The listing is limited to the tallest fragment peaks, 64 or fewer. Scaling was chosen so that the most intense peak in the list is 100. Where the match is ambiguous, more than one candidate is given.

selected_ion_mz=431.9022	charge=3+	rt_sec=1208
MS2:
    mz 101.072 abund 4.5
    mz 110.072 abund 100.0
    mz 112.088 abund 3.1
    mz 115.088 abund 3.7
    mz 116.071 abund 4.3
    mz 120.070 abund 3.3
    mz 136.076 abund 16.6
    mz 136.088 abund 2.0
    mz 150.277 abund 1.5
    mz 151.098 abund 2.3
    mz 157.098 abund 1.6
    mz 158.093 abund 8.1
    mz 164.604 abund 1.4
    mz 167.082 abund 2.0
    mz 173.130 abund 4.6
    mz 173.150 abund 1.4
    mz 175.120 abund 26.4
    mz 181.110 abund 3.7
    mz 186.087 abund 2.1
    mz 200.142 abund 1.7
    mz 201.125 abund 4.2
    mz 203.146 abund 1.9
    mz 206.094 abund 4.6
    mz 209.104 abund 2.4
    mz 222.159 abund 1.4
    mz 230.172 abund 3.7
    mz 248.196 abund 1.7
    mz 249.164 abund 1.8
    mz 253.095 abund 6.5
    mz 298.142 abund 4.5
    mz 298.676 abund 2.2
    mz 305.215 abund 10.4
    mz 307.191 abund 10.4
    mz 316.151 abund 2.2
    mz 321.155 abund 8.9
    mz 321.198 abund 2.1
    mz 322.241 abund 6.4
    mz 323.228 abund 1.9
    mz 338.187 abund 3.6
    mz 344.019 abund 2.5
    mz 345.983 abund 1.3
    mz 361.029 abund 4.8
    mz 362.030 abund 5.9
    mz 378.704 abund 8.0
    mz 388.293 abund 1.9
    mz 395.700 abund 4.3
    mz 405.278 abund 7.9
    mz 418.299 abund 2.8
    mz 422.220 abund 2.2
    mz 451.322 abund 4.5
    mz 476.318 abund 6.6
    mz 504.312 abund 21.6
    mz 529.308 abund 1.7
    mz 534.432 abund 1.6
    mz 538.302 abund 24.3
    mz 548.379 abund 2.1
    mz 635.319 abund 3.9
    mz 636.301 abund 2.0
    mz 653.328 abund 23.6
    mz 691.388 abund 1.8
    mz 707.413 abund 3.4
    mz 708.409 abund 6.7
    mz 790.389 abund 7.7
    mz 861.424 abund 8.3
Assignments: 101.072 [imm Q]; 110.072 [imm H]; 112.088 [imm R-NH3]; 136.076 [imm Y]; 158.093 [y(1)-NH3]; 173.130 [int SL-CO]; 175.120 [y(1)]; 181.110 [int AH-CO]; 201.125 [int SL]; 209.104 [int AH]; 253.095 [int HD]; 298.142 [int DSL-H2O]; 305.215 [whole tag]; 316.151 [int DSL]; 321.155 [y(2)-NH3]; 338.187 [y(2)]; 378.704 [b(4)++]; 395.700 [y(6)++]; 405.278 [a(1)]; 422.220 [b(5)++]; 476.318 [a(2)]; 504.312 [b(2)]; 538.302 [y(4)]; 635.319 [y(5)-H2O]; 636.301 [y(5)-NH3]; 653.328 [y(5)]; 790.389 [y(6)]; 861.424 [y(7)]
Best hit: [TMTpro]-QAHDSLYR [0.99]
Mods: a TMTpro tag on the N-terminus | Calculated mass: 1292.6798 Da | Matched intensity: 76% | Bonds covered: 7 of 7 | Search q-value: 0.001 | Precursor neutral mass: 1292.685 Da

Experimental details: This one is from Mus musculus. Sample details: material: medial prefrontal cortex. Digestion of the proteins employed trypsin. The peptides were measured on Orbitrap Fusion Lumos.